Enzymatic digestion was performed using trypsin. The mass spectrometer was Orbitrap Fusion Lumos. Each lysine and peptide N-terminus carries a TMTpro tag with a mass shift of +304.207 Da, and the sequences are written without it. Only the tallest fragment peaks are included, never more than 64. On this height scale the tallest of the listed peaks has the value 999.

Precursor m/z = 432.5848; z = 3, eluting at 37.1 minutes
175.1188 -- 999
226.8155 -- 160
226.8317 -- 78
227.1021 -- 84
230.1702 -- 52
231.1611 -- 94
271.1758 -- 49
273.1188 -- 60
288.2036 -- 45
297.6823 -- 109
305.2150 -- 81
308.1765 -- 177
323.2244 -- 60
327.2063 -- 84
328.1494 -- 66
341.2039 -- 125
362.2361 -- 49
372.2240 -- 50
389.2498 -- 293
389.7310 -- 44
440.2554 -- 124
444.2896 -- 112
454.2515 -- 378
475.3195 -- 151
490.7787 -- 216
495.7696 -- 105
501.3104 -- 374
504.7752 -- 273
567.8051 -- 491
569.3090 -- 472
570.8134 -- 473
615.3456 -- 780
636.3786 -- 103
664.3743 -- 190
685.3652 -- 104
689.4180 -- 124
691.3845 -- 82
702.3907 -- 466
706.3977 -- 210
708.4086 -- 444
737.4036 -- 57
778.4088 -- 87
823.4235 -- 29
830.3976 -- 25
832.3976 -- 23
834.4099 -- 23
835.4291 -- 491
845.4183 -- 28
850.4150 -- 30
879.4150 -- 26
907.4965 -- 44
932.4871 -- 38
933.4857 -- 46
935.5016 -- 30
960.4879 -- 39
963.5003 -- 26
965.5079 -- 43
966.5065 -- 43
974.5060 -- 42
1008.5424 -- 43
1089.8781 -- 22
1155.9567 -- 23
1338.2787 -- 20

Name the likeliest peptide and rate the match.
- RGYPETLR (high, 99%)

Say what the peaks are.
y1 = 175.1188, y2 = 288.2036, y3 = 389.2498, y5 = 615.3456, y5²⁺ = 308.1765, y6 = 778.4088, y7 = 835.4291, b1²⁺ = 231.1611, b3²⁺ = 341.2039, b4²⁺ = 389.7310, b5 = 907.4965, b5²⁺ = 454.2515, b6 = 1008.5424, b6²⁺ = 504.7752, y2-NH3 = 271.1758, y3-NH3 = 372.2240, b2-NH3 = 501.3104, b3-NH3 = 664.3743, b6-H2O²⁺ = 495.7696, internal-PE = 227.1021, internal-PET = 328.1494, intact tag = 305.2150

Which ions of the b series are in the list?
b1, b3, b4, b5 and b6.